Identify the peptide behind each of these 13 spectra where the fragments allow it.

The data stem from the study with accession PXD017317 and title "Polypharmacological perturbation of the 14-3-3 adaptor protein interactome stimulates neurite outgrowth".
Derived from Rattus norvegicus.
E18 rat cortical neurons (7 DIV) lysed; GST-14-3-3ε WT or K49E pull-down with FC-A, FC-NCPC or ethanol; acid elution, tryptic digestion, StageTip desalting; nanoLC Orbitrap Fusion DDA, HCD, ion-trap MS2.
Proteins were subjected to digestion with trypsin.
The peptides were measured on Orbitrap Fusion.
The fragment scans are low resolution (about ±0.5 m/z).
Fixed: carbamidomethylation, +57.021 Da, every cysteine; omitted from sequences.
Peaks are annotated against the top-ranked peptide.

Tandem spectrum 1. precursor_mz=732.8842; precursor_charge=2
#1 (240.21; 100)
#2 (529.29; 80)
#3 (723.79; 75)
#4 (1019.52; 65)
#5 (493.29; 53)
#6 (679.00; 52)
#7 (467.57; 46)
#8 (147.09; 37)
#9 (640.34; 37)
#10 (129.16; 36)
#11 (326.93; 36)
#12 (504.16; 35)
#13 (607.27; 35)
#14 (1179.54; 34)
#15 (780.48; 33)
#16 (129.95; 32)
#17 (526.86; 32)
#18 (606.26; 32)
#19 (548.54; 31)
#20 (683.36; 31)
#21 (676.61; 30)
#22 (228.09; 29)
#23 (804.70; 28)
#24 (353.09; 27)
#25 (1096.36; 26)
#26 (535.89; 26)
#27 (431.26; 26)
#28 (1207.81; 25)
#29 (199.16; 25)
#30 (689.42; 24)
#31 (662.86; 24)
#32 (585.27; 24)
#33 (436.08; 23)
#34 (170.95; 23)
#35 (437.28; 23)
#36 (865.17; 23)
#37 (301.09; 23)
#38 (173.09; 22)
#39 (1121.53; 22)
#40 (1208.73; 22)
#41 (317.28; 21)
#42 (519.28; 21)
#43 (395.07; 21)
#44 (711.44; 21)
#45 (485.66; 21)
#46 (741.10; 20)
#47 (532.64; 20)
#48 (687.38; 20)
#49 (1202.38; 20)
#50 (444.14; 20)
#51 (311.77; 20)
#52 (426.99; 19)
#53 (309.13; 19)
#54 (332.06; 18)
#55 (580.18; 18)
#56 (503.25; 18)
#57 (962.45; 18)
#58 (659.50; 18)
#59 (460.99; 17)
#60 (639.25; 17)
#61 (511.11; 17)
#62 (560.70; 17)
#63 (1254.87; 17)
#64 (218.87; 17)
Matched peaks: 147.09 [y1], 493.29 [y5], 689.42 [y7], 1019.52 [y10], 560.70 [y11++], 1207.81 [y12], 129.16 [y1-H2O], 240.21 [b3-H2O], 317.28 [a4], 723.79 [parent-H2O++], 1208.73 [y12 iso1]
Top hit: GTVSTSSRPVSTSAK (40%); alternatively EVESSFVLADIQK (15%)
Measured neutral mass: 1463.754 Da

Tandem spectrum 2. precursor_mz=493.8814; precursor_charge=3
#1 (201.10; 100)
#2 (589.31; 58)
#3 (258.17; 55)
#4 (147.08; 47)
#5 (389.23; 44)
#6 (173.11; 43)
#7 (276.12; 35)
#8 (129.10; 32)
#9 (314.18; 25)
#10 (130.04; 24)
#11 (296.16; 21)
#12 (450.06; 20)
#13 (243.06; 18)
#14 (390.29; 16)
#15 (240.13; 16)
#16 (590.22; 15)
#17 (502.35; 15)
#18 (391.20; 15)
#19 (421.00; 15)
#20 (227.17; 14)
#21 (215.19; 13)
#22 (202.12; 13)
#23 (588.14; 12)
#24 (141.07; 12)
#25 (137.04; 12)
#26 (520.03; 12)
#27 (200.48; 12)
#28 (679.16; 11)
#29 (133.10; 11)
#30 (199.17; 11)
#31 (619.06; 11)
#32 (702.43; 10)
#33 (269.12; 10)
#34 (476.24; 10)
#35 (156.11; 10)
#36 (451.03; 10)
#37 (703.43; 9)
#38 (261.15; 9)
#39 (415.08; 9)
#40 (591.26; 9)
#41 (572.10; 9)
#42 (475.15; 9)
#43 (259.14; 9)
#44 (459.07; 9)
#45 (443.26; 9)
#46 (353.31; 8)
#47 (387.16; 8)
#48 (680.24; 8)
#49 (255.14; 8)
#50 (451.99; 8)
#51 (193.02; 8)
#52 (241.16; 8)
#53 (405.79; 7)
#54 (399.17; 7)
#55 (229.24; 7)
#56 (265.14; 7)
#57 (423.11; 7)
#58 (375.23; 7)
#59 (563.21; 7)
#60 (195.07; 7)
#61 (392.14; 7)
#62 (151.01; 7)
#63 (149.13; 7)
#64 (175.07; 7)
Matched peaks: 147.08 [y1], 276.12 [y2], 589.31 [b5], 375.23 [b6++], 129.10 [y1-H2O], 443.26 [y4-NH3], 475.15 [b4 or b8++], 590.22 [b5 iso1]
Top hit: EESENCEAALAEK (40%)
Measured neutral mass: 1478.622 Da

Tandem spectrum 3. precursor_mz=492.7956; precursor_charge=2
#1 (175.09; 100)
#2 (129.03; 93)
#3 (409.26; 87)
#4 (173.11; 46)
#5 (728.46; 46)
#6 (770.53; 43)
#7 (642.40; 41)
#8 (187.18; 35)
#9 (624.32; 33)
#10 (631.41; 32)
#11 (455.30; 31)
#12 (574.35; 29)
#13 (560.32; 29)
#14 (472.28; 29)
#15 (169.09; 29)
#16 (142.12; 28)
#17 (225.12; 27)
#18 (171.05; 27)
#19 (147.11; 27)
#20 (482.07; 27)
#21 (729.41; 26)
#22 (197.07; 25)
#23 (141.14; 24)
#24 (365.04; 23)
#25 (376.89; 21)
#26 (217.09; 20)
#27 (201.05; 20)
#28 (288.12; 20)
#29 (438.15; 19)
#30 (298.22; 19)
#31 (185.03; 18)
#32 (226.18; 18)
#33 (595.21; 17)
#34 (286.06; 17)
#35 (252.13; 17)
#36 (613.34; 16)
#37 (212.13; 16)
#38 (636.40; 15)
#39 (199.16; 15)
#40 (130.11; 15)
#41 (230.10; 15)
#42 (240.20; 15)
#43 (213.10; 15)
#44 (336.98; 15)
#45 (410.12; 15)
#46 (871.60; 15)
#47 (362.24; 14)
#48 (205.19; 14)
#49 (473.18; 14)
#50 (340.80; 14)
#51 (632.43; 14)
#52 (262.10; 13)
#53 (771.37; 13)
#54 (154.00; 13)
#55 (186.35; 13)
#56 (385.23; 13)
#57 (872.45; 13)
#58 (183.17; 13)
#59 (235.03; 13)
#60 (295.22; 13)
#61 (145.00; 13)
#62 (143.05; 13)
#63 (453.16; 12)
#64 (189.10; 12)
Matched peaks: 175.09 [y1], 262.10 [y2], 472.28 [y4], 187.18 [b2], 286.06 [b3], 385.23 [b4], 169.09 [b2-H2O]
Top hit: GEVVKIPSR (35%); alternatively VSVVPLGTGR (10%)
Measured neutral mass: 983.577 Da

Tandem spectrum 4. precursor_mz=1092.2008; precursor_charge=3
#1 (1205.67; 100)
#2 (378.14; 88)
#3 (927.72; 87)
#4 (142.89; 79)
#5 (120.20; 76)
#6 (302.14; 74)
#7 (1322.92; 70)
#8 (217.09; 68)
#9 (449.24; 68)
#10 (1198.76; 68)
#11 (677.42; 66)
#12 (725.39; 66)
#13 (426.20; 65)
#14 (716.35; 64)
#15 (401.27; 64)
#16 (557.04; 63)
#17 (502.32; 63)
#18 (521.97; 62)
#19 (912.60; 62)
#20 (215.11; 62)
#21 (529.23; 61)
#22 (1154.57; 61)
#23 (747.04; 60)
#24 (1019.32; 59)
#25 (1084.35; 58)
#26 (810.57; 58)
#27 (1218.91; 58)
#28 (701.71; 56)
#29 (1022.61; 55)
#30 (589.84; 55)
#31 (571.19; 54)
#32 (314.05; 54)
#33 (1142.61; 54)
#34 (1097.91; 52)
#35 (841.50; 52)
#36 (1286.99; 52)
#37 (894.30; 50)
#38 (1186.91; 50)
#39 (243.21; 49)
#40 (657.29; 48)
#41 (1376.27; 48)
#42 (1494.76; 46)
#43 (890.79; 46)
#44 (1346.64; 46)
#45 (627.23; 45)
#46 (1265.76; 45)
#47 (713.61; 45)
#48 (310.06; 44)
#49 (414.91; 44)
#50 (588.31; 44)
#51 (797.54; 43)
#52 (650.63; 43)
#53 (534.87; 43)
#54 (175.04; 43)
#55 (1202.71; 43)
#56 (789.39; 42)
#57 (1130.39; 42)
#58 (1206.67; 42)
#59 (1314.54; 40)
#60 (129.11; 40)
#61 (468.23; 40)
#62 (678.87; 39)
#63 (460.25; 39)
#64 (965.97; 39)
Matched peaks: nothing assigned
Top hit: no reliable match
Measured neutral mass: 3273.581 Da

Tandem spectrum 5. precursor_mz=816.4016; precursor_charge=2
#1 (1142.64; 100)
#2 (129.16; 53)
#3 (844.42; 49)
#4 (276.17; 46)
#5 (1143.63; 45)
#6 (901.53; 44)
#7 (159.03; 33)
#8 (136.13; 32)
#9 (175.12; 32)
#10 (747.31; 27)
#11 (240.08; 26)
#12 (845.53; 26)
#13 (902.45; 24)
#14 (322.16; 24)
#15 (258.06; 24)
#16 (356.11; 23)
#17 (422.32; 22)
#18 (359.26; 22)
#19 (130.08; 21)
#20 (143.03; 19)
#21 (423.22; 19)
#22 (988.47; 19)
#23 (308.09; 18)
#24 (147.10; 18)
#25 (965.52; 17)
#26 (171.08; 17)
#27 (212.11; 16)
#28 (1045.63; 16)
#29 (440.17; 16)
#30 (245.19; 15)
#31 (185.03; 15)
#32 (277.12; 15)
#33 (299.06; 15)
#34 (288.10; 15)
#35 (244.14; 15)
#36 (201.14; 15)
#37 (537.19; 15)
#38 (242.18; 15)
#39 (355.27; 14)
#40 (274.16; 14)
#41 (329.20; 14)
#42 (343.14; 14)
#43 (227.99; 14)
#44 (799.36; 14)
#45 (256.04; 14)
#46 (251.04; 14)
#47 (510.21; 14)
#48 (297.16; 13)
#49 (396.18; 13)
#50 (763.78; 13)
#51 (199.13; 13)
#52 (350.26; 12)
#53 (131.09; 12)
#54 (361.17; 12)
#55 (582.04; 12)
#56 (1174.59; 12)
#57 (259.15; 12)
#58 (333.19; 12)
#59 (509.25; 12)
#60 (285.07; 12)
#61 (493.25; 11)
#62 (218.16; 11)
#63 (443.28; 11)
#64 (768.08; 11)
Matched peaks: 147.10 [y1], 422.32 [y4], 537.19 [y5], 747.31 [y7], 844.42 [y8], 901.53 [y9], 1174.59 [y11], 171.08 [b2], 258.06 [b3], 329.20 [b4], 129.16 [y1-H2O], 240.08 [b3-H2O], 440.17 [b5-H2O], 143.03 [a2], 845.53 [y8 iso1], 902.45 [y9 iso1]
Top hit: AVSAECLGPPLDSSTK (99%)
Chemical formula: C68H114N18O26S
Precursor error: +0.9 ppm
Backbone bonds with an ion: 10 of 15
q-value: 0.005
Organism: Rattus norvegicus
Measured neutral mass: 1630.789 Da

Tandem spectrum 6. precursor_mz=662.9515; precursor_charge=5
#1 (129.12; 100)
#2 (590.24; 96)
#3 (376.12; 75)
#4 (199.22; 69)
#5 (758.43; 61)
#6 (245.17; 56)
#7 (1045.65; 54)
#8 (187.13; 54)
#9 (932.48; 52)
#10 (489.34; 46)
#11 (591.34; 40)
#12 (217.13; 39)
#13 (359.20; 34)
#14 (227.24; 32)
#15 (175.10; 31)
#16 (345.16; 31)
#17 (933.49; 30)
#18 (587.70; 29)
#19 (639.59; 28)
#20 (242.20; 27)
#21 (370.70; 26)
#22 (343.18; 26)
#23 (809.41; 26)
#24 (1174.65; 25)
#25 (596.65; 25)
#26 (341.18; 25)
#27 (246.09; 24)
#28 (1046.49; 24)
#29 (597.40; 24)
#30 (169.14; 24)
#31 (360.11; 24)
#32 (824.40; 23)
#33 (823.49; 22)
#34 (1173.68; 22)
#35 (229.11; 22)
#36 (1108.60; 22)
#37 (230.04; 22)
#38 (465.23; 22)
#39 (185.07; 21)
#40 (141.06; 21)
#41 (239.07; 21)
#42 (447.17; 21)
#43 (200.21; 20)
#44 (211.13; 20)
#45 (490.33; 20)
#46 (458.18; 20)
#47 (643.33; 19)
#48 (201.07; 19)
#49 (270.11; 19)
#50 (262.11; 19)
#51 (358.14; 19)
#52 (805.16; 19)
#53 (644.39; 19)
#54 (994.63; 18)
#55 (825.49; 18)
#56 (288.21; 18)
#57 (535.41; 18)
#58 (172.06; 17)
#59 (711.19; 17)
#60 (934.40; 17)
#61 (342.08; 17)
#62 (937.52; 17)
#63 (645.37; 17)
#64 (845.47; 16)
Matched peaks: 175.10 [y1], 262.11 [y2], 376.12 [y3], 489.34 [y4], 590.24 [y5], 758.43 [y7], 845.47 [y8], 932.48 [y9], 1045.65 [y10], 1173.68 [y11], 227.24 [b2], 465.23 [b4], 823.49 [b7], 937.52 [b8], 1108.60 [b10], 358.14 [y3-H2O], 643.33 [y6-H2O], 199.22 [a2], 245.17 [y4++ or y2-NH3], 994.63 [y18++ or b9], 490.33 [y4 iso1], 591.34 [y5 iso1], 933.49 [y9 iso1], 1046.49 [y10 iso1]
Top hit: IITHPNFNGNTLDNDIMLIKLSSPATLNSR picked at isotope +1 (90%)
Chemical formula: C144H237N41O46S
Backbone bonds with an ion: 15 of 29
Measured neutral mass: 3309.721 Da (M+1 peak)

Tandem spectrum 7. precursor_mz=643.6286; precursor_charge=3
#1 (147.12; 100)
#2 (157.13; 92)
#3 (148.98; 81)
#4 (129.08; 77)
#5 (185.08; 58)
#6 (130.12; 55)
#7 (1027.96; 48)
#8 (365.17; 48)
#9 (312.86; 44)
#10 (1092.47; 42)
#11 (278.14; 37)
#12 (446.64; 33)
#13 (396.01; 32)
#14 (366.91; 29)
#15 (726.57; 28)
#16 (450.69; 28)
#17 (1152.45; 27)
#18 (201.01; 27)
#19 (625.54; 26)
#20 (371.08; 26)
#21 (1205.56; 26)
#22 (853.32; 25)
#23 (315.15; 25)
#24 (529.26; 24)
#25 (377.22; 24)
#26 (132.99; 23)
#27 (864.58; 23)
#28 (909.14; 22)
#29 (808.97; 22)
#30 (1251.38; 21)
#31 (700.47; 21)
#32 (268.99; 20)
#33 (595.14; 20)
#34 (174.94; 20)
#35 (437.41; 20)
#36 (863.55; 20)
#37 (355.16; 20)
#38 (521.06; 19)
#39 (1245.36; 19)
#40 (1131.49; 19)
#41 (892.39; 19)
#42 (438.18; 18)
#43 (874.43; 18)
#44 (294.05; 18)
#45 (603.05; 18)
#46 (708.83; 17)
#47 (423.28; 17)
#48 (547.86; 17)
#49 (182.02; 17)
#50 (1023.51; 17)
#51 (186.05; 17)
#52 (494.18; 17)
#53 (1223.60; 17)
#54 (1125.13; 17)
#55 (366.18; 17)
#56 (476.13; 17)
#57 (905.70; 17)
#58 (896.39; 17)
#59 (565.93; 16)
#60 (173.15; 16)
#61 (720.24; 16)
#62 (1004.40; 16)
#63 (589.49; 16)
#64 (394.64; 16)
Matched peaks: nothing assigned
Top hit: no reliable match
Measured neutral mass: 1927.864 Da

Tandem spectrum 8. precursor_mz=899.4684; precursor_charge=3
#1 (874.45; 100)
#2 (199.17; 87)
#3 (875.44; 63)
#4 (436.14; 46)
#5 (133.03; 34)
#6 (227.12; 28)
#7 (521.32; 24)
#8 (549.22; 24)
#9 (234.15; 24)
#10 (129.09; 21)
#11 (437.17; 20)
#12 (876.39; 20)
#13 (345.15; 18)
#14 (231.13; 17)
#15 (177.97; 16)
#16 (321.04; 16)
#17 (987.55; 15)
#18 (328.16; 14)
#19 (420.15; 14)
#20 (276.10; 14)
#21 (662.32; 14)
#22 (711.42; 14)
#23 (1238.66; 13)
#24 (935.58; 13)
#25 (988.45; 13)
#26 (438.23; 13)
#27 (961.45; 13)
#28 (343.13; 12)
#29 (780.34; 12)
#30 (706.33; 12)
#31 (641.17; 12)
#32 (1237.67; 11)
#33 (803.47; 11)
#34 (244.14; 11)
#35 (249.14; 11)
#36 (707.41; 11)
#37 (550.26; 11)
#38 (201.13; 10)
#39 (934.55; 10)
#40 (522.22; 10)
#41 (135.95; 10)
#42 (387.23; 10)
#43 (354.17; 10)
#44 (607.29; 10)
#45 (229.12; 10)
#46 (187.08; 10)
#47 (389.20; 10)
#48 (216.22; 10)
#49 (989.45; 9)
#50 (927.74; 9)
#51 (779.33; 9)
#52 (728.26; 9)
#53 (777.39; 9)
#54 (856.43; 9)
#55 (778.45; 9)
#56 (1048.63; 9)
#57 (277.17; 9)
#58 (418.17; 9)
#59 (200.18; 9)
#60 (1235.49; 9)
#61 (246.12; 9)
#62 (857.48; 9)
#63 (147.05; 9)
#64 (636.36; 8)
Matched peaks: nothing assigned
Top hit: not identified
Measured neutral mass: 2695.383 Da

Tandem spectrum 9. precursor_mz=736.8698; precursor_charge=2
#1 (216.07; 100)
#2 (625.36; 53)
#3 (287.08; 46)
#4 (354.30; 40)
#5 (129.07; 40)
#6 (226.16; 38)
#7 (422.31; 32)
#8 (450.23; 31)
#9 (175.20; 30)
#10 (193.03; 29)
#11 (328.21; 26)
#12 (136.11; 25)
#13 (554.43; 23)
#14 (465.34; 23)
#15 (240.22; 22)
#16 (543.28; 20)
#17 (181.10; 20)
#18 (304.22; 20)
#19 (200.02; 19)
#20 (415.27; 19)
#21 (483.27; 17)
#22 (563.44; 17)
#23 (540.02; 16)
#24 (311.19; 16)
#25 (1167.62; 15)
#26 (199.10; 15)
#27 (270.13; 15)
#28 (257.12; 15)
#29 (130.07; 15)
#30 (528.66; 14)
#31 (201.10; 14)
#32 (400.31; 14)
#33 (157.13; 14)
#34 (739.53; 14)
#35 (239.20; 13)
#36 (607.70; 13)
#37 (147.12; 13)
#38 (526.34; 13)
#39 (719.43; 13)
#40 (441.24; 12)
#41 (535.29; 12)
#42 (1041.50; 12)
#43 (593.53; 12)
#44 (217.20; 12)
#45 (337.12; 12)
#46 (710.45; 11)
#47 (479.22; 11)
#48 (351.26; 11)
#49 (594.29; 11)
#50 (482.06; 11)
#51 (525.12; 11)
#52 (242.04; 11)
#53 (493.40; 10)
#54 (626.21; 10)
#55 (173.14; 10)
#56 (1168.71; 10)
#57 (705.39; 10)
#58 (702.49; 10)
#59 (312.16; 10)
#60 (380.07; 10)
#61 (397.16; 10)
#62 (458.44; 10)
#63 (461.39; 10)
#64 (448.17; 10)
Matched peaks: 193.03 [y2], 448.17 [y5], 705.39 [y7], 216.07 [b2], 287.08 [b3], 415.27 [b4], 543.28 [b5], 1167.62 [b11], 1041.50 [y10-NH3], 199.10 [b2-NH3], 270.13 [b3-NH3], 397.16 [b4-H2O], 1168.71 [b11 iso1]
Top hit: SQAQQPQKEAALSS (95%)
Chemical formula: C60H101N19O24
Precursor error: -1.1 ppm
Backbone bonds with an ion: 8 of 13
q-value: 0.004
Organism: Rattus norvegicus
Measured neutral mass: 1471.725 Da

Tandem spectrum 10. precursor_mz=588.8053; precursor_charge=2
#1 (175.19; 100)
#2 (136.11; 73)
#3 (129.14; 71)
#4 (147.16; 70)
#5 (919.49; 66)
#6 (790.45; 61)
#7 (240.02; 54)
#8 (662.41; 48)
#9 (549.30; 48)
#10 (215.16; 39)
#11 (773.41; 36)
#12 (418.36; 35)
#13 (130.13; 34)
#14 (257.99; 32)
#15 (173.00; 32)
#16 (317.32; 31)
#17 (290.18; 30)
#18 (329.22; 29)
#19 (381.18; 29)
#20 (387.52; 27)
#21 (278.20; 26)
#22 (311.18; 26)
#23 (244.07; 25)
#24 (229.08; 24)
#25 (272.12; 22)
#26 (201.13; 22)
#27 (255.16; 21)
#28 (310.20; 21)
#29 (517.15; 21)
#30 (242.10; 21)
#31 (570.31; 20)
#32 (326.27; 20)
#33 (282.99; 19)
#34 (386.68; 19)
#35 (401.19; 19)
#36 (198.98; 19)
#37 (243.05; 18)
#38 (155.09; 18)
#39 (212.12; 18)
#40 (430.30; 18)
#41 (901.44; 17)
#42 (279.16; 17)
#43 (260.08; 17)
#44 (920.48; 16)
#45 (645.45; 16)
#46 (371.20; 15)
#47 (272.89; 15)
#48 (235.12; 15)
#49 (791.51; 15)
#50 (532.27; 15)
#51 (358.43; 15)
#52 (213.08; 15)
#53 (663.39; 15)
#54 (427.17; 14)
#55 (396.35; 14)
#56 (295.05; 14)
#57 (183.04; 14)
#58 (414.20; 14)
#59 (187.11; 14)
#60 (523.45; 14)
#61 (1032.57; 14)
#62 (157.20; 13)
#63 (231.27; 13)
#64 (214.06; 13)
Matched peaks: 175.19 [y1], 290.18 [y2], 418.36 [y3], 549.30 [y4], 662.41 [y5], 790.45 [y6], 919.49 [y7], 1032.57 [y8], 157.20 [y1-H2O], 272.12 [y2-H2O], 532.27 [y4-NH3], 901.44 [y7-H2O], 663.39 [y5 iso1], 791.51 [y6 iso1], 920.48 [y7 iso1]
Top hit: GSLEQIMKDR (99%)
Chemical formula: C48H85N15O17S
Precursor error: -0.7 ppm
Backbone bonds with an ion: 8 of 9
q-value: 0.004
Organism: Rattus norvegicus
Measured neutral mass: 1175.596 Da

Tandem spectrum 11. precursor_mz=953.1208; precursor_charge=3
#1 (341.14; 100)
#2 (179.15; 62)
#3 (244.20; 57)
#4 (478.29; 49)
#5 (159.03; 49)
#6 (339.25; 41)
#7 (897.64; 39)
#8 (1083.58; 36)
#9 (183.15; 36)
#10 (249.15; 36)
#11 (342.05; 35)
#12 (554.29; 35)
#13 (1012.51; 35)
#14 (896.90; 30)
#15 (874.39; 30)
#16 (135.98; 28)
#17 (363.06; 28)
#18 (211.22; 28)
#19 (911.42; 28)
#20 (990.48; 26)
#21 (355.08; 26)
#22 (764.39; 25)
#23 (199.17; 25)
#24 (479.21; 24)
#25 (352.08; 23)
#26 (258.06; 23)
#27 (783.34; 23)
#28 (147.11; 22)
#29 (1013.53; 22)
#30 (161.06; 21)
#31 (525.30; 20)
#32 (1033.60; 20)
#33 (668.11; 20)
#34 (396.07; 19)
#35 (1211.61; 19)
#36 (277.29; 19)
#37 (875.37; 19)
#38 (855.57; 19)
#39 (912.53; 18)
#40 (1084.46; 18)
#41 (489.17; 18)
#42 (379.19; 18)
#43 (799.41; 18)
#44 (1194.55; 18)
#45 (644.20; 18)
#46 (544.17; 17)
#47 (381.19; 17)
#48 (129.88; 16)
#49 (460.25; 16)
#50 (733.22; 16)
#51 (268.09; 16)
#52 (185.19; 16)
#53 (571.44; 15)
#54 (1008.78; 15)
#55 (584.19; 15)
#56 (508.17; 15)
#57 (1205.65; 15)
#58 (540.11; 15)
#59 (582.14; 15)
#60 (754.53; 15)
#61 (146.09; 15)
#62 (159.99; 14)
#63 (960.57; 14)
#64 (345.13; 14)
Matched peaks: nothing assigned
Top hit: unassigned
Measured neutral mass: 2856.341 Da

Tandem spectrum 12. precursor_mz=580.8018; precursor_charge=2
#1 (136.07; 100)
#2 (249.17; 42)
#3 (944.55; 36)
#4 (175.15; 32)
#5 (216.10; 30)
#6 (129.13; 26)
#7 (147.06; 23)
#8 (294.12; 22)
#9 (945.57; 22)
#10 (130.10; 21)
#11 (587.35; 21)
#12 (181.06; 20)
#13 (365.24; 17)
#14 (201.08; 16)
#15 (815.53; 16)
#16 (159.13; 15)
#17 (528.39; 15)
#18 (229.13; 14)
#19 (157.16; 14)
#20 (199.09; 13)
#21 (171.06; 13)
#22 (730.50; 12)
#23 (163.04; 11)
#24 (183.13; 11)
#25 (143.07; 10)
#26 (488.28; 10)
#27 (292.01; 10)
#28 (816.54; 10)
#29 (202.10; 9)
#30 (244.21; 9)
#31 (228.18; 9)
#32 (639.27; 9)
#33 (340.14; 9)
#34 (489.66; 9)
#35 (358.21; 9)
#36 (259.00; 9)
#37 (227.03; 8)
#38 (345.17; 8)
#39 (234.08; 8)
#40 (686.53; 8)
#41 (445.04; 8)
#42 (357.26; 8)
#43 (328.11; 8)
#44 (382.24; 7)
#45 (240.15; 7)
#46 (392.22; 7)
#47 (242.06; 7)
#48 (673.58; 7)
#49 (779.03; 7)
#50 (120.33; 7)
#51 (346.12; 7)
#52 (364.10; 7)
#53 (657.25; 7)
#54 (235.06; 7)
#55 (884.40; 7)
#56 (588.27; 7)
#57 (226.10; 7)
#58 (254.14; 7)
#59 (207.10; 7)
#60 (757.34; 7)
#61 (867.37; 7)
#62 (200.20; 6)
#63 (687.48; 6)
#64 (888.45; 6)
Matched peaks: nothing assigned
Top hit: no peptide assigned
Measured neutral mass: 1159.589 Da

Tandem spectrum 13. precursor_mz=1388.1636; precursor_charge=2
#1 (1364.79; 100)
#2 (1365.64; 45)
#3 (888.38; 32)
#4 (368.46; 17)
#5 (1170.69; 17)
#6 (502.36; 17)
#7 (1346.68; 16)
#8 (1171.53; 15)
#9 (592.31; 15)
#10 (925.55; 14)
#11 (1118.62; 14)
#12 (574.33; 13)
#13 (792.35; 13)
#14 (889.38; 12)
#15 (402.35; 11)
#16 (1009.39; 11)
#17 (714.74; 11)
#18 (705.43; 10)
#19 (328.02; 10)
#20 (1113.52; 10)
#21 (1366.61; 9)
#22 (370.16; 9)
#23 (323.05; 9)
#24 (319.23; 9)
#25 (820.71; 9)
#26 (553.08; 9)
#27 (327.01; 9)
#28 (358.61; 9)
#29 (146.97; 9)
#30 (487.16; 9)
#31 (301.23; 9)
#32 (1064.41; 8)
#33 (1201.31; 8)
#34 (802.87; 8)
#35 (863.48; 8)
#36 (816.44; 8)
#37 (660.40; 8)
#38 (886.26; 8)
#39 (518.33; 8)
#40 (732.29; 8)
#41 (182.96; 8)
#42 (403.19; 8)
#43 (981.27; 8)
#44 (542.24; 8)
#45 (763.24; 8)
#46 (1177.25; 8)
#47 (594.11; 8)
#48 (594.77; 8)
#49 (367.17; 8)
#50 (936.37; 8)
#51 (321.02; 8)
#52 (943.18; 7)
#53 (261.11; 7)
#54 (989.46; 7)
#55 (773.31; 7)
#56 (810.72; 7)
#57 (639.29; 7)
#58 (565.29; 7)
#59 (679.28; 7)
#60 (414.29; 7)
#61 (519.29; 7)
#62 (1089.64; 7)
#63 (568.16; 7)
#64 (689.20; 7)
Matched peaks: 319.23 [y3], 705.43 [y7], 792.35 [y8], 863.48 [y9], 1113.52 [y11], 1170.69 [y12], 1364.79 [y14], 810.72 [y17++], 301.23 [y3-H2O], 402.35 [y4-H2O], 1346.68 [y14-H2O], 487.16 [b6-H2O], 574.33 [b7-H2O or y6-H2O], 592.31 [b7 or y6], 1171.53 [y12 iso1], 1365.64 [y14 iso1]
Top hit: VSSSSGSTAFSSAAALPPGSYASLDGTATK (90%)
Chemical formula: C118H187N31O46
Precursor error: -4.3 ppm
Backbone bonds with an ion: 8 of 29
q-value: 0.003
Organism: Rattus norvegicus
Measured neutral mass: 2774.313 Da